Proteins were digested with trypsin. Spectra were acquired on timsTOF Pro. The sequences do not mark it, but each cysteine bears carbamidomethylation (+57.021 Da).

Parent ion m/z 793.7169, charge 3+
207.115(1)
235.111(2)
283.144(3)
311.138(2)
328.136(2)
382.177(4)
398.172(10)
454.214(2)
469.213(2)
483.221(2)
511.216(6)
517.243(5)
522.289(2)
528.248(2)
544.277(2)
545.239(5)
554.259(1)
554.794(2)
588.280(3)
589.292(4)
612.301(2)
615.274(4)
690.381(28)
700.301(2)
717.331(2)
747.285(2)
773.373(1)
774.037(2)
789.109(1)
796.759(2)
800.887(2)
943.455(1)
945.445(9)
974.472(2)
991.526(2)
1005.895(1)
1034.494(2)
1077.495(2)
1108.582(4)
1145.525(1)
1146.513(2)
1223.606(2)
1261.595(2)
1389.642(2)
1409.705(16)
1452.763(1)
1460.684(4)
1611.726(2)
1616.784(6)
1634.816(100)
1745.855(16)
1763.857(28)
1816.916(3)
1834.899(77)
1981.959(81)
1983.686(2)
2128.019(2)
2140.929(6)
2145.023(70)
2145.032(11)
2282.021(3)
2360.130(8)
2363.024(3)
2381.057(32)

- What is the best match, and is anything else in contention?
  AYYFAEPQSVDFRDPAFLDK
Match confidence: very high

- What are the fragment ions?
  207.115 (a2), 235.111 (b2), 283.144 (YF-CO internal), 311.138 (YF internal), 382.177 (YFA internal), 398.172 (b3), 511.216 (YFAE internal), 517.243 (a4), 522.289 (y4), 544.277 (PAFLD internal), 545.239 (b4), 554.794 (y9(2+)), 612.301 (y10(2+)), 690.381 (y6), 1108.582 (y9), 1223.606 (y10), 1409.705 (y12), 1634.816 (y14), 1745.855 (y15-H2O), 1763.857 (y15), 1834.899 (y16), 1981.959 (y17), 2128.019 (y18-NH3), 2145.032 (y18)